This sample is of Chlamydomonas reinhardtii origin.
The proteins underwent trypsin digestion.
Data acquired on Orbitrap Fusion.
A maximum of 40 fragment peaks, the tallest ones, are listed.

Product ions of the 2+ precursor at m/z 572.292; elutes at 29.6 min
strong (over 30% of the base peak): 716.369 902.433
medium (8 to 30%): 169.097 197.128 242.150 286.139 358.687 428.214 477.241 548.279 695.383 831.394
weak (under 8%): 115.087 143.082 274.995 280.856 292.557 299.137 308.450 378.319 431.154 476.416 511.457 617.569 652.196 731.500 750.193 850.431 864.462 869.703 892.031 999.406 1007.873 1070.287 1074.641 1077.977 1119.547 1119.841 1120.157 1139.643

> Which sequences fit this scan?
AAVADPAASASGR, probability 0.99

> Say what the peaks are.
a2 115.087; b2 143.082; internal PA 169.097; b3 242.150; internal VAD 286.139; y8²⁺ 358.687; b5 428.214; y5 477.241; y6 548.279; y8 716.369; y9 831.394; y10 902.433

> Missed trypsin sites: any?
No missed cleavages.

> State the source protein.
MYND-type domain-containing protein (CHLRE_06g298600v5, A0A2K3DQT1), residues 445 to 457.